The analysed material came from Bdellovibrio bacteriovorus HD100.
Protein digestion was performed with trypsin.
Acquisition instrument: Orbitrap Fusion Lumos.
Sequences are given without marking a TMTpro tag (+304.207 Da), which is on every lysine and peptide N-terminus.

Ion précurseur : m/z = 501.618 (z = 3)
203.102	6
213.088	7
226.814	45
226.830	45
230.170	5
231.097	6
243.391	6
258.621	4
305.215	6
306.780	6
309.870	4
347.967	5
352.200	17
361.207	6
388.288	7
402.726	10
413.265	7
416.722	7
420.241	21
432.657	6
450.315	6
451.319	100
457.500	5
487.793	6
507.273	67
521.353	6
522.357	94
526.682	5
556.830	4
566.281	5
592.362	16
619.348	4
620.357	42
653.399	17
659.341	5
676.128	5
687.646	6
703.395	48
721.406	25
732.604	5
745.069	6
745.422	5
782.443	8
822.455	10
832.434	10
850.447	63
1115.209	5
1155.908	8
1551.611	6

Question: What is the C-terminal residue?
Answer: The residue is lysine (K).

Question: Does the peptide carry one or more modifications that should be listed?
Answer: Negative.

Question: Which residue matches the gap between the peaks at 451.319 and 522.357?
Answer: The two peaks differ by 71.038; this matches alanine (A), residue mass 71.037.

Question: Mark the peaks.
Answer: 451.319 is y1, 522.357 is y2, 653.399 is y3, 782.443 is y4, 420.241 is b1, 507.273 is b2, 620.357 is b3, 721.406 is b4, 850.447 is b5, 703.395 is b4-H2O, 832.434 is b5-H2O, 592.362 is a3, 822.455 is a5, 203.102 is int(TE-CO), 213.088 is int(TE-H2O), 231.097 is int(TE), 305.215 is cleaved tag

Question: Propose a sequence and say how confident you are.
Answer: DSLTEMAK
Certainty: 99%
Also possible: none close